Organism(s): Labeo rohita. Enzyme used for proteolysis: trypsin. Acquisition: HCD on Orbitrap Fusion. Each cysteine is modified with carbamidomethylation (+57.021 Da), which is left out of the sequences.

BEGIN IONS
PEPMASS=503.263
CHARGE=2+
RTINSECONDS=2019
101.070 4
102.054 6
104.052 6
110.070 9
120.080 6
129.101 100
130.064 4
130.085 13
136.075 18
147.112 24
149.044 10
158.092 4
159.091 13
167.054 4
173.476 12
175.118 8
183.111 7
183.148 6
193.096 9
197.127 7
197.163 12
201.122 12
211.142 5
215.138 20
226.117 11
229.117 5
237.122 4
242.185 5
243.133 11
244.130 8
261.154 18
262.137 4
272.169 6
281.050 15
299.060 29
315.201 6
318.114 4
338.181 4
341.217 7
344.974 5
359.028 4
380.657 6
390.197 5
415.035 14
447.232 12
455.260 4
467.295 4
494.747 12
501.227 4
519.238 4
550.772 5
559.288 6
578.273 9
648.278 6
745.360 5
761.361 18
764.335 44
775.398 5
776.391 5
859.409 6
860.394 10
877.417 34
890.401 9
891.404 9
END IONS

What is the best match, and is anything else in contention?
KLGEMWNK (99%)

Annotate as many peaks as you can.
{"102.05": "immonium E", "104.05": "immonium M", "129.10": "y1-H2O", "130.09": "y1-NH3", "147.11": "y1", "159.09": "immonium W", "242.19": "b2", "244.13": "y2-NH3", "261.15": "y2", "447.23": "y3", "494.75": "precursor-NH3²⁺", "559.29": "b5", "578.27": "y4", "745.36": "b6", "764.34": "y6", "859.41": "b7", "860.39": "y7-NH3", "877.42": "y7"}

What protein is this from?
Katanin p60 ATPase-containing subunit A-like 1 (ROHU_029144, A0A498M7J9), residues 127 to 134; the same sequence is also encoded elsewhere (other genes: 2).

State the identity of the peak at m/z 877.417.
At m/z 877.417 the ion is y7, which denotes the last 7 residues (LGEMWNK), charge 1+.

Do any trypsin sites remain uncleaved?
After K1; 1 in total.